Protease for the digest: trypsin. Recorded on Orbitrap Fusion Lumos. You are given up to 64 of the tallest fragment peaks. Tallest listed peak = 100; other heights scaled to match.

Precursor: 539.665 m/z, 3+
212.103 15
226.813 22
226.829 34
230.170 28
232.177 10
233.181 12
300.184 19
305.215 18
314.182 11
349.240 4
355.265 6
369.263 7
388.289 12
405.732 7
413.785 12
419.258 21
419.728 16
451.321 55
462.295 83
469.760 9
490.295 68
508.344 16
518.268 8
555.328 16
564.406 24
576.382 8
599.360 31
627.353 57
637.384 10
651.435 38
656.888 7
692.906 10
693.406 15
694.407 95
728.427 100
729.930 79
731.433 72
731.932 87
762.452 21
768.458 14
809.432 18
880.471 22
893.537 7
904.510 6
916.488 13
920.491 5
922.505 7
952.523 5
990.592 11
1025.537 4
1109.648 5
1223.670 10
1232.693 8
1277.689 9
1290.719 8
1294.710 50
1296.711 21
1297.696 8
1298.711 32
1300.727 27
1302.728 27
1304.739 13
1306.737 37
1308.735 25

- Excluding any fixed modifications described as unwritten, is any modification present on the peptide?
  Yes, record a TMTpro tag on the N-terminus, a TMTpro tag on K1, deamidation on N3 and a TMTpro tag on K7.

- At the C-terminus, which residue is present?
  K, that is, lysine.

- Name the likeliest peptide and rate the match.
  {"(tmtpro)-K(tmtpro)AN(deam)GEGK(tmtpro)": "secure, 99%"}

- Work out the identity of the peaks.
  694.41 y_4, 462.30 b_3++, 451.32 y_1, 880.47 y_6, 809.43 y_5, 305.22 tag ion, 508.34 y_2, 555.33 b_5++, 637.38 y_3, 369.26 b_1++, 1109.65 b_5

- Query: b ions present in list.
  b1, b3 and b5.

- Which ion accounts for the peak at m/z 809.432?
  The signal at m/z 809.432 is annotated y_5: the last 5 residues (NGEGK), charge 1+.